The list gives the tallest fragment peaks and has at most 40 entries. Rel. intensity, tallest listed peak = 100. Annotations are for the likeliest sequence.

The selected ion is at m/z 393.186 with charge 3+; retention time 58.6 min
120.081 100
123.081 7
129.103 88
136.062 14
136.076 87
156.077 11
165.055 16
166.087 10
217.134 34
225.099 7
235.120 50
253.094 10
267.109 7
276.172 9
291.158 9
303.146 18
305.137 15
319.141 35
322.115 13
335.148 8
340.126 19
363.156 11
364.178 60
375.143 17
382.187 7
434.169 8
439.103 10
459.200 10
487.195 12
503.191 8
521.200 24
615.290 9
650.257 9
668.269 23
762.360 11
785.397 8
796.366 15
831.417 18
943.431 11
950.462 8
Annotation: 319.141 = y2 | 434.169 = y3 | 521.200 = y4 | 668.269 = y5 | 796.366 = y6 | 943.431 = y7 | 235.120 = b2 | 382.187 = b3 | 503.191 = y4-H2O | 650.257 = y5-H2O | 364.178 = b3-H2O | 225.099 = int(DH-CO) | 253.094 = int(DH) | 276.172 = int(FK) | 322.115 = int(SDH-H2O) | 340.126 = int(SDH) | 487.195 = int(FSDH) | 120.081 = immonium F | 136.076 = immonium Y
Match: HPFKFSDHY
Match confidence: 0.99
PTMs: none; Formula: C57H72N14O14; Theoretical neutral mass: 1176.5352 Da; Intensity explained: 60%; Cleavages seen: 6 of 8; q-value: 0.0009; Protein's organism: Homo sapiens; Precursor neutral mass: 1176.536 Da; Stretches of unproven order: H1-P2, H8-Y9

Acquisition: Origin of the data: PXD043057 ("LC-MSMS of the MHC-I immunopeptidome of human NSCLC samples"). The sample under study is from Homo sapiens. Experimental condition: material: lung tumor tissue; clinical group: non-small cell lung carcinoma; extract: MHC class I immunoprecipitation (W6/32), eluted peptides. Peptides analyzed as is, no protease digest. Acquired on orbitrap.